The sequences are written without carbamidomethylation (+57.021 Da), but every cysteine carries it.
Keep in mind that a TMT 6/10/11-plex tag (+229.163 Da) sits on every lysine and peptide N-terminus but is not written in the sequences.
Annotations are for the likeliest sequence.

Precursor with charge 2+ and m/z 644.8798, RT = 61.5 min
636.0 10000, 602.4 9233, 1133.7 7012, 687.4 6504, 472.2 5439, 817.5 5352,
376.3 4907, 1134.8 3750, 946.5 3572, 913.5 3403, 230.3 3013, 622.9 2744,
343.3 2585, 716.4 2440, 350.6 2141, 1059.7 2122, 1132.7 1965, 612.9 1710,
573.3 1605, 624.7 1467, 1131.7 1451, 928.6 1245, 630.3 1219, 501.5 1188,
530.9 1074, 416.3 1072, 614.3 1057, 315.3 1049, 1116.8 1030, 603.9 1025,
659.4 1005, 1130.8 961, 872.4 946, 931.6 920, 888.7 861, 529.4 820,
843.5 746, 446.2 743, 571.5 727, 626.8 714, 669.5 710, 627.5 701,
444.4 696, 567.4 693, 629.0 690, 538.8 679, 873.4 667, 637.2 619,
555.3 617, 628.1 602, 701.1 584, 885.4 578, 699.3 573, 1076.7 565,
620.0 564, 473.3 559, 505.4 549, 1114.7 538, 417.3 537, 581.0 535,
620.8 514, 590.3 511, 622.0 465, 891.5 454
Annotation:
y1 +K: 376.3
y2 +E: 505.4
y3 +P: 602.4
y4 +N: 716.4
y5 +T: 817.5
y6 +E: 946.5
b1 +L: 343.3
b2 +E: 472.2
b3 +T: 573.3
b4 +N: 687.4
b6 +PE: 913.5
y4-NH3: 699.3
y6-H2O: 928.6
b3-H2O: 555.3
b4-H2O: 669.5
a1: 315.3
a2: 444.4
a4: 659.4
a6: 885.4
p-H2O++: 636.0
b2 13C: 473.3
Best candidate: LETNPEK (99%)
Modifications: only the fixed ones | Formula: C51[13C]8H99N11[15N]2O18 | Monoisotopic mass: 1287.7440 Da | Matched intensity: 54% | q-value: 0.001 | From protein: DNA replication licensing factor MCM5 (PAPYR_8295, A0ABQ8UED9) | Residues: 82-88 | Neutral mass: 1287.745 Da | Residues whose order the peaks leave open: none

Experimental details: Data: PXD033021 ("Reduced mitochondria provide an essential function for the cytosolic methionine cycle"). The sample is from Paratrimastix pyriformis. Experimental condition: material: cells; tmt channels: differential centrifugation subcellular fractions (LOPIT). Proteins were subjected to digestion with trypsin. Acquisition details: instrument Orbitrap Fusion, fragmentation CID. Fragment tolerance: 0.5 m/z.